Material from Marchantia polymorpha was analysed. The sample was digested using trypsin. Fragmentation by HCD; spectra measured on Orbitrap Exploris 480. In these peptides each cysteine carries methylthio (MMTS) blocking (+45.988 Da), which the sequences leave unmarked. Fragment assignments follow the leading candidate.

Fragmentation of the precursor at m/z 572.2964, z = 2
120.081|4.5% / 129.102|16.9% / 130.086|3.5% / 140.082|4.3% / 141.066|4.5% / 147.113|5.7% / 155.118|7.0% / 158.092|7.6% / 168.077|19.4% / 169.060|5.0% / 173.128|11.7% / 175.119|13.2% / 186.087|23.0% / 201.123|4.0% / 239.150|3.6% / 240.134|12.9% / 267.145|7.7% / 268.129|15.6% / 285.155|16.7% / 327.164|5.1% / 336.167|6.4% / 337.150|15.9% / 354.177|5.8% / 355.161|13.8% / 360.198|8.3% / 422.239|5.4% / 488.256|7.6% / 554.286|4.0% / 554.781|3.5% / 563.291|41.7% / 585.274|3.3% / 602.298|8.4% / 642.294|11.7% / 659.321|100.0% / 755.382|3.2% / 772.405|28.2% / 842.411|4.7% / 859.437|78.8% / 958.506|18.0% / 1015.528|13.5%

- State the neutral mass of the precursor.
  Subtract 1.00728 from the m/z and multiply the result by 2: 1142.578 Da.

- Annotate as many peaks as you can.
  158.092 (a2), 168.077 (b2-H2O), 169.060 (b2-NH3), 173.128 (int(SI-CO)), 175.119 (y1), 186.087 (b2), 201.123 (int(SI)), 267.145 (b3-H2O), 268.129 (b3-NH3), 285.155 (b3), 354.177 (b4-H2O), 355.161 (b4-NH3), 360.198 (y3), 488.256 (y4), 563.291 (p-H2O^2+), 585.274 (y5-NH3), 602.298 (y5), 642.294 (y6-NH3), 659.321 (y6), 755.382 (y7-NH3), 772.405 (y7), 842.411 (y8-NH3), 859.437 (y8), 958.506 (y9), 1015.528 (y10)

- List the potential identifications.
  QGVSIGNQGQR
Conf.: firm

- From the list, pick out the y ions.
  y1, y3, y4, y5, y6, y7, y8, y9 and y10.

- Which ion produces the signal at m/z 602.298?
  The identity of the m/z 602.298 peak is y5: the last 5 residues (NQGQR), charge 1+.